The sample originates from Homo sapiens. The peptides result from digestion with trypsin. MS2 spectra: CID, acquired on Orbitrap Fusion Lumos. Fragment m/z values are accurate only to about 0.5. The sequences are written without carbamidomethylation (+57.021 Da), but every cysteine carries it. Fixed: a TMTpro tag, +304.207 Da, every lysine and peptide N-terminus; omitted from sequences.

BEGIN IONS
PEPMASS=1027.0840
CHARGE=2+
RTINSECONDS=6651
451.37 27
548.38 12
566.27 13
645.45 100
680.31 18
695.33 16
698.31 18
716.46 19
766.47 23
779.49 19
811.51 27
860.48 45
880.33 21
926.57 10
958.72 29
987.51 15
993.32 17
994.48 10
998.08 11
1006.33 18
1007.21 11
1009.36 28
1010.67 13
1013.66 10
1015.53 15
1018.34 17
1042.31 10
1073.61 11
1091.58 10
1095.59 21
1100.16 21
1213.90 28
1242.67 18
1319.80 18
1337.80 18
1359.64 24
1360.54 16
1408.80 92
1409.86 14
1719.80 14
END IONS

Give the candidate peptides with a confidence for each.
VFLDFFTYAPPK - confident

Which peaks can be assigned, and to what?
y1 = 451.37, y2 = 548.38, y3 = 645.45, y9^2+ = 695.33, y4 = 716.46, b4 = 779.49, b5 = 926.57, parent-18^2+ = 1018.34, b6 = 1073.61, b8-18 = 1319.80, b8 = 1337.80, b9 = 1408.80, b9 M+1 = 1409.86